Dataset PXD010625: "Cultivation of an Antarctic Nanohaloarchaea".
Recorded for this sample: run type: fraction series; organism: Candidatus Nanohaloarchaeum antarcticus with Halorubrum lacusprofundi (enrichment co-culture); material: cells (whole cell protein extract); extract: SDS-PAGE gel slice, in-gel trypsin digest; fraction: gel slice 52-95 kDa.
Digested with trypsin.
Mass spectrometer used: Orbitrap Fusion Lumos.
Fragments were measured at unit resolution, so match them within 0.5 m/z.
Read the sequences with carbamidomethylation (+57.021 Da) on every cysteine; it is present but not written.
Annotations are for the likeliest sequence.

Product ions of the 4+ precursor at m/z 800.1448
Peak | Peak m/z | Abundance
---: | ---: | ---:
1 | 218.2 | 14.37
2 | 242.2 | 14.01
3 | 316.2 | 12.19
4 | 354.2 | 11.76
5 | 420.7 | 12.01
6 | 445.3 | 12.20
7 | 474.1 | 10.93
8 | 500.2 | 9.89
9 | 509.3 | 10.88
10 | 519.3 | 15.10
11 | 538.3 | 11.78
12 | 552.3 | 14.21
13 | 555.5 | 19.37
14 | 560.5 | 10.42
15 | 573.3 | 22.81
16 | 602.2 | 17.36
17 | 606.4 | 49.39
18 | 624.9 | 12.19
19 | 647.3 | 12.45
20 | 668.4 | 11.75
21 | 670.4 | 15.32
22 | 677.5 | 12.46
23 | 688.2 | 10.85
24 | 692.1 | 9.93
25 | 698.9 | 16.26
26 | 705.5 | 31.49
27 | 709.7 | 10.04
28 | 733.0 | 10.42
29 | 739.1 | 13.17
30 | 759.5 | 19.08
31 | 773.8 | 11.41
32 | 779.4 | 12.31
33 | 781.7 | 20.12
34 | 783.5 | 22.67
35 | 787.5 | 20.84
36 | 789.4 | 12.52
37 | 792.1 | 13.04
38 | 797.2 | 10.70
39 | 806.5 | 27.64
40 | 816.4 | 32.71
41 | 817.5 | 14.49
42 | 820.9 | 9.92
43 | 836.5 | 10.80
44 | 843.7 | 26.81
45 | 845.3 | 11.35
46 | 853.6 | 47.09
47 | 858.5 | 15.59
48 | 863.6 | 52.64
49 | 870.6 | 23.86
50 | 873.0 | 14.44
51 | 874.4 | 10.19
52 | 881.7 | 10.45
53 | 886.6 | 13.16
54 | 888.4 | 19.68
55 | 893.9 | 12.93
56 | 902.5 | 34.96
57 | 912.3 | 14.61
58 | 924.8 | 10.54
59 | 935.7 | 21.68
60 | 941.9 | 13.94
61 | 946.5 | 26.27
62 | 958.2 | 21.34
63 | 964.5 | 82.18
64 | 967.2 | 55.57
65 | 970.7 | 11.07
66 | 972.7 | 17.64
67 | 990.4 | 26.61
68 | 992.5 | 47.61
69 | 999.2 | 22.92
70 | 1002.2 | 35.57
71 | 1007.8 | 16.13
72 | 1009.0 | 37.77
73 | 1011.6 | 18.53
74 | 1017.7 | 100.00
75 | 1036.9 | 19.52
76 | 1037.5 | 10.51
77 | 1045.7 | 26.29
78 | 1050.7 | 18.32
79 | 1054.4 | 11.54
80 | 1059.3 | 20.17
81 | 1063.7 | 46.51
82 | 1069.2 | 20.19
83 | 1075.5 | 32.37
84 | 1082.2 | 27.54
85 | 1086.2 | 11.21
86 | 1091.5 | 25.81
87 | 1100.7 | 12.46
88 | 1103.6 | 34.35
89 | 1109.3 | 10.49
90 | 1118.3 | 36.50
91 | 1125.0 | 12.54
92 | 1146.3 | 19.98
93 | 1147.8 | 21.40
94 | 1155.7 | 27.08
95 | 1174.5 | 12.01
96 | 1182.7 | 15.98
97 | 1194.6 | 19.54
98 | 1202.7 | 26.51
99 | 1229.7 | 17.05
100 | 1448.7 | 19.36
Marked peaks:
218.2: y2
242.2: b2
519.3: y5
573.3: b5
606.4: y6
670.4: b6
705.5: y7
739.1: y15(2+)
806.5: y8
853.6: y17(2+)
863.6: y9
888.4: b8
946.5: y10-H2O
964.5: y10
967.2: y19(2+)
1011.6: b18(2+)
1017.7: y20(2+)
1045.7: y11-H2O
1063.7: y11
1155.7: y22(2+)
Leading candidate: QLESDPFAEFTQVNDRGSIVTGTVSSVDAK (very high, 99%)
Chemical formula: C137H217N37O51 | Theoretical neutral mass: 3196.5524 Da | Share of listed intensity explained: 34% | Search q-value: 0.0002 | Observed mass: 3196.550 Da | Order not shown by the fragments: Q1-L2, E3-D5, F7-A8, E9-F10, Q12-V13, N14-D15, R16-S18, S26-D28, A29-K30